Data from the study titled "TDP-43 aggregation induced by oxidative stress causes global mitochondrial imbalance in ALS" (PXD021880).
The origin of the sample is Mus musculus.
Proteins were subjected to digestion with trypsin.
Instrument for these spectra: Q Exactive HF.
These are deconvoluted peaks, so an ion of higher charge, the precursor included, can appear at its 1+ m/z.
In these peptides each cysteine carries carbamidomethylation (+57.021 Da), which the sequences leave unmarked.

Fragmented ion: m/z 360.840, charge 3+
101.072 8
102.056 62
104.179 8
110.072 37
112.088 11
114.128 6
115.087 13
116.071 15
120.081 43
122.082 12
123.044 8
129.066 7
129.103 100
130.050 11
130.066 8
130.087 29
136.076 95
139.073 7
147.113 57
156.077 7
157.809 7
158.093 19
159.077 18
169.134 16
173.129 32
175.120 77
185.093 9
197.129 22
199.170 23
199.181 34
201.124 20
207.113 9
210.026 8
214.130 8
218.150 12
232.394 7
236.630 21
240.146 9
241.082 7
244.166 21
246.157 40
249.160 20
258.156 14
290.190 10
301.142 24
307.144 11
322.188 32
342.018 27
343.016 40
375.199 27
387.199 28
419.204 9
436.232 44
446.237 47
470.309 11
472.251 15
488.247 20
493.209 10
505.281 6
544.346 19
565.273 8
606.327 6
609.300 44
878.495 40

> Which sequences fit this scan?
RTEEENFR
Probability: 0.99

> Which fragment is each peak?
y1	175.120
y2	322.188
y3	436.232
y4	565.273
b2	258.156
b3	387.199
y1-NH3	158.093
y3-NH3	419.204
b2-H2O	240.146
imm. E	102.056
imm. R-NH3	112.088
imm. F	120.081

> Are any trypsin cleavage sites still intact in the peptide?
1; cleavage was missed after R1.